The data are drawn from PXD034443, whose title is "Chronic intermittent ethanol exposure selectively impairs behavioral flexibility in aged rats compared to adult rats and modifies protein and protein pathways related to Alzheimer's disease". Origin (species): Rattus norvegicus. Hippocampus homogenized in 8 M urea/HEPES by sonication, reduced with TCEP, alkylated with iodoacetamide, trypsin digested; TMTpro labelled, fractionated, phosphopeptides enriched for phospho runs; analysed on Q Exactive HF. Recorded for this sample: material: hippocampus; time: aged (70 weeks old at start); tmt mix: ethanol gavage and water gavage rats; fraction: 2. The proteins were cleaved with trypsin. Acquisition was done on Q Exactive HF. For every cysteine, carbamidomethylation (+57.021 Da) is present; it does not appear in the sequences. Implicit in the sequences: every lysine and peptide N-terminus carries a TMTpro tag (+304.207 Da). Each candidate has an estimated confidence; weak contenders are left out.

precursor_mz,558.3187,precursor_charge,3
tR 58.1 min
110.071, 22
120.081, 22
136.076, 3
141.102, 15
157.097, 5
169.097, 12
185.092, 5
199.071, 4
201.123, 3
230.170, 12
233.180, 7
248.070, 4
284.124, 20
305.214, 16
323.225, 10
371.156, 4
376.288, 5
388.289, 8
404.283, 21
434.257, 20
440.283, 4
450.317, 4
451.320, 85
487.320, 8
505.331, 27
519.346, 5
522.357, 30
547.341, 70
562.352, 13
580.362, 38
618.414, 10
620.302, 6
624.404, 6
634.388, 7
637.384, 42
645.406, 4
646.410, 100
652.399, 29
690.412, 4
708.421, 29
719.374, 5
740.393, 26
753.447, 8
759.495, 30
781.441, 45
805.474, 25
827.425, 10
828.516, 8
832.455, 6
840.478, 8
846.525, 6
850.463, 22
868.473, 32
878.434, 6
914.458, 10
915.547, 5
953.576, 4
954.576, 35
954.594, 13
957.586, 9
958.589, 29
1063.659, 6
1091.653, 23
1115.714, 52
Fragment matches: 451.320 is y1 +K, 580.362 is y2 +E, 740.393 is y3 +C, 827.425 is y4 +S, 914.458 is y5 +S, 434.257 is b1 +E, 547.341 is b2 +L, 646.410 is b3 +V, 759.495 is b4 +L, 846.525 is b5 +S, 562.352 is y2-H2O, 828.516 is b5-H2O, 915.547 is b6-H2O, 519.346 is a2, 618.414 is a3, 305.214 is cleaved tag
Potential peptides:
* ELVLSSCEK: 99%
Modified residues: only the fixed ones
Calculated monoisotopic mass: 1671.9363 Da
Mass error: -1.2 ppm
Bond coverage: 8 of 8
Protein's organism: Rattus norvegicus
Neutral mass: 1671.934 Da